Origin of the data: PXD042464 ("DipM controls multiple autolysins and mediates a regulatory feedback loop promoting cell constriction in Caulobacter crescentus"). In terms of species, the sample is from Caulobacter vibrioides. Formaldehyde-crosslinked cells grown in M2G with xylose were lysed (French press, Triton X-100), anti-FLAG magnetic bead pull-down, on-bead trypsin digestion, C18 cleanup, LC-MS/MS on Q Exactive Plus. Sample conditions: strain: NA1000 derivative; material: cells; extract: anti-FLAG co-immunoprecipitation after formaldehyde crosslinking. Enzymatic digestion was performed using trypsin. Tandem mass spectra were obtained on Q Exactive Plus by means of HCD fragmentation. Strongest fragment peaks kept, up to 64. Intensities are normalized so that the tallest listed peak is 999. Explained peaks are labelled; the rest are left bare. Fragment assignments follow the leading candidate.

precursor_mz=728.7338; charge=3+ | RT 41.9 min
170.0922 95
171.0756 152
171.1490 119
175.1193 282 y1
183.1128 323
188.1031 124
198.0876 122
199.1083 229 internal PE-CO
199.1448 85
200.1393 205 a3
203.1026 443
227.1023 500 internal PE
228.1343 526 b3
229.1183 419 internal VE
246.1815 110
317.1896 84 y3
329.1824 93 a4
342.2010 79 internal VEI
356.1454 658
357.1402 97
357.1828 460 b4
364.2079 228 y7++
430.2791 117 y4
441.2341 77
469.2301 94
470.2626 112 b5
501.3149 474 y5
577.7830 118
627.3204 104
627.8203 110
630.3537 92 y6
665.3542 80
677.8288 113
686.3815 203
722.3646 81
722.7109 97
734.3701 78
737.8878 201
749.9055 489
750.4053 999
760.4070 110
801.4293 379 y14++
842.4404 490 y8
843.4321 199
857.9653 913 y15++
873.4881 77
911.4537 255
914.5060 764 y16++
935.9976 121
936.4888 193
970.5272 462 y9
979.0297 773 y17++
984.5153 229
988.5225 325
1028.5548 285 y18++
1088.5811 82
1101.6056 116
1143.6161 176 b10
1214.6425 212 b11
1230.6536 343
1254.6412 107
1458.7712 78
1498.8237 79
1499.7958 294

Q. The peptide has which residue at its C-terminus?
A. Arginine (R).

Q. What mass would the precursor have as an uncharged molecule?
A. 2183.180 Da, where the mass equals 3 times (m/z − 1.00728).

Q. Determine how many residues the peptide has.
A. The peptide is 20 residues long.

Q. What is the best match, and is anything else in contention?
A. GAVEIIFRQEAKDPEALAAR
ID confidence: almost certain
Also possible: none close

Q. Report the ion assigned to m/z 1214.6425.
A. You are looking at b11 at m/z 1214.6425, which corresponds to the first 11 residues (GAVEIIFRQEA), charge 1+.

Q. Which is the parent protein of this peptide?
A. Propionyl-CoA carboxylase beta chain (CCNA_02054, A0A0H3CB02), residues 434 to 453.

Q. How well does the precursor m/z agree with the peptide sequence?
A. Error in ppm: +4.4 (calculated m/z 728.7306).

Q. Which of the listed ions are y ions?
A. y1, y3, y4, y5, y6, y7, y8, y9, y14, y15, y16, y17 and y18.